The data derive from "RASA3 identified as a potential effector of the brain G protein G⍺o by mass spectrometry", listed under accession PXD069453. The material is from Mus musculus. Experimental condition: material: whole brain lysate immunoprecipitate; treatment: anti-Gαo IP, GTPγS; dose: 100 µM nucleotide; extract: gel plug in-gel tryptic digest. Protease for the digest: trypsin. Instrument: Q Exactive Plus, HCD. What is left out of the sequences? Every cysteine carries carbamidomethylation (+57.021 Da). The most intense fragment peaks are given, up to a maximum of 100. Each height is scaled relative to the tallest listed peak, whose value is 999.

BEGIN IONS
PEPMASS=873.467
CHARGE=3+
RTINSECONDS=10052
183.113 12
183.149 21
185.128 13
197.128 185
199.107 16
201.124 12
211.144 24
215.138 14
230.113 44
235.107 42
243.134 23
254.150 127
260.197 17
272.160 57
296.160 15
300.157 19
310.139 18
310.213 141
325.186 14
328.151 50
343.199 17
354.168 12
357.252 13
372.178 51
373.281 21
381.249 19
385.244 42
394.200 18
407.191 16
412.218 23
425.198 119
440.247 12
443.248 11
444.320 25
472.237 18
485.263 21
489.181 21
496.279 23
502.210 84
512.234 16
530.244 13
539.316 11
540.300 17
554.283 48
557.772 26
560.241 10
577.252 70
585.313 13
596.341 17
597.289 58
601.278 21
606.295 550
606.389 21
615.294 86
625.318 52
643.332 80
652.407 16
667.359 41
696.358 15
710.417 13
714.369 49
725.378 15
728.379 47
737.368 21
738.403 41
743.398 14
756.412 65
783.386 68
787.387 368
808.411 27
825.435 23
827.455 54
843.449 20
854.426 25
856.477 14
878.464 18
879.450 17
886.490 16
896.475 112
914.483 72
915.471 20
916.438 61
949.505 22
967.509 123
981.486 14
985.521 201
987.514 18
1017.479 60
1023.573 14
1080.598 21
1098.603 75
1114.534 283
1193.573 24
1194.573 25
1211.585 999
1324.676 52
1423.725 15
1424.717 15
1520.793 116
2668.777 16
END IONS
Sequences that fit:
  ASILEEISAALPVLPPTEPLGGCQR, 0.99
Matched intensity: 79%
Cleavages seen: 16 of 24
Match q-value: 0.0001
Neutral mass: 2617.379 Da
Fragment matches: 577.252 (y5), 787.387 (y7), 394.200 (y7++), 916.438 (y8), 1017.479 (y9), 1114.534 (y10), 557.772 (y10++), 1211.585 (y11), 606.295 (y11++), 1324.676 (y12), 1423.725 (y13), 1520.793 (y14), 272.160 (b3), 385.244 (b4), 643.332 (b6), 756.412 (b7), 843.449 (b8), 914.483 (b9), 985.521 (b10), 1098.603 (b11), 1193.573 (y11-H2O), 1194.573 (y11-NH3), 597.289 (y11-H2O++), 254.150 (b3-H2O), 496.279 (b5-H2O), 625.318 (b6-H2O), 738.403 (b7-H2O), 825.435 (b8-H2O), 896.475 (b9-H2O), 967.509 (b10-H2O), 1080.598 (b11-H2O), 357.252 (a4), 886.490 (a9), 183.113 (internal SI-H2O), 183.149 (internal LP-CO), 185.128 (internal AL), 197.128 (internal PV), 199.107 (internal PT), 201.124 (internal SI), 211.144 (internal LP), 215.138 (internal LE-CO), 230.113 (internal SAA), 243.134 (internal LE), 296.160 (internal PPT), 310.139 (internal PTE-H2O), 310.213 (internal LPV), 325.186 (internal PLGG), 328.151 (internal PTE), 343.199 (internal ISAA), 354.168 (internal LEE-H2O), 372.178 (internal LEE), 381.249 (internal ALPV), 443.248 (internal SILE), 485.263 (internal ILEE), 1424.717 (y13 13C)